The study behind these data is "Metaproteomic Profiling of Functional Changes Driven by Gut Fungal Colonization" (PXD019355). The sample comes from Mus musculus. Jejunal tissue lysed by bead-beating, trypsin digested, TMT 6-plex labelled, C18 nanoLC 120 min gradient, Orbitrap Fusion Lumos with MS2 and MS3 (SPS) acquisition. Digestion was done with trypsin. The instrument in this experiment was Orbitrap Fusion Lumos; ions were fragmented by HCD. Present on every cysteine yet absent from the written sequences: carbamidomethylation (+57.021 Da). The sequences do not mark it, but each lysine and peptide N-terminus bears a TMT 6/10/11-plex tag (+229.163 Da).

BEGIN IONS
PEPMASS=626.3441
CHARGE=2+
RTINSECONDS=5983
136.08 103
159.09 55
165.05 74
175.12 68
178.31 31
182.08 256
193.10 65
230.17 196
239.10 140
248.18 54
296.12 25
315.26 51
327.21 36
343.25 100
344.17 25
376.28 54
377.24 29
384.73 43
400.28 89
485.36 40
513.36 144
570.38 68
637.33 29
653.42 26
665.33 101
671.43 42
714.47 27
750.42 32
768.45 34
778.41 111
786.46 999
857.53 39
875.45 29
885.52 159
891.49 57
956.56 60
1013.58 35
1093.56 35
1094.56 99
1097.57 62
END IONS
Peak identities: 182.08 [y1], 239.10 [y2], 296.12 [y3], 343.25 [b1], 400.28 [b2], 513.36 [b3], 570.38 [b4], 671.43 [b5], 786.46 [b6], 885.52 [b7], 956.56 [b8], 1013.58 [b9], 653.42 [b5-H2O], 768.45 [b6-H2O], 315.26 [a1], 485.36 [a3], 857.53 [a7], 136.08 [Imm-Y], 230.17 [intact tag]
Possible identities: {"IGLGTDVAGGY": "very high, 99%"}
Mods: only the fixed ones; Theoretical neutral mass: 1250.6710 Da; Error: +2.1 ppm; Bonds covered: 10 of 10; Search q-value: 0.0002; Source protein: Guanine deaminase (Gda, Q9R111); Order not fixed by the main ion series: none